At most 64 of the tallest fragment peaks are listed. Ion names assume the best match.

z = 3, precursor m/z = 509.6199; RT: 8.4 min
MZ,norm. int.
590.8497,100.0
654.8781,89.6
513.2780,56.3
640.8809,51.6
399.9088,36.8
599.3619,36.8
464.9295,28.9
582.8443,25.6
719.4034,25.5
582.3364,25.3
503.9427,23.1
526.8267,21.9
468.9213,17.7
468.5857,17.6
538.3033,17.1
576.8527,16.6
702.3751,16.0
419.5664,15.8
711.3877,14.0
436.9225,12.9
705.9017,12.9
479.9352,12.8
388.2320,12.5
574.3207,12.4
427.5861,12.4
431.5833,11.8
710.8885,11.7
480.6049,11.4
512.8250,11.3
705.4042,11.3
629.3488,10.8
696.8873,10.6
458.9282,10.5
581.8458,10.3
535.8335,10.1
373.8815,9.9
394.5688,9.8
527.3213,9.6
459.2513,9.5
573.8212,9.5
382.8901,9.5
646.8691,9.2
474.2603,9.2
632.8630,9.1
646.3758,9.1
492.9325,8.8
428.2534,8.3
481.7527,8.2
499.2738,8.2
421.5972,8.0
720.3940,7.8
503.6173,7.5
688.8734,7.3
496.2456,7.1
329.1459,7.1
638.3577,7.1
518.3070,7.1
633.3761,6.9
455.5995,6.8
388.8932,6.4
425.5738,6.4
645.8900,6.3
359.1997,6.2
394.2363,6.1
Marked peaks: 590.8497 = b10^2+; 654.8781 = b11^2+; 513.2780 = b4; 719.4034 = b12^2+; 582.3364 = b10-NH3^2+; 503.9427 = parent-NH3^3+; 711.3877 = b12-NH3^2+ isotope; 710.8885 = b12-NH3^2+; 581.8458 = b10-H2O^2+; 499.2738 = y9-NH3^2+; 503.6173 = parent-H2O^3+; 329.1459 = y3-H2O; 518.3070 = b9-NH3^2+
First choice: QIRDLKRAAQQEA (90%)
Mass error: +3.5 ppm
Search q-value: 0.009
Source protein: Calcium-binding protein 39 (Cab39, Q06138)
Neutral mass: 1525.838 Da
Order not shown by the fragments: Q1-D4, L5-Q10

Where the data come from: Species sampled: Mus musculus. Conditions of this sample: material: cerebellum; extract: endogenous peptide extract. The peptides were analyzed without enzymatic digestion. Mass spectrometer used: timsTOF HT.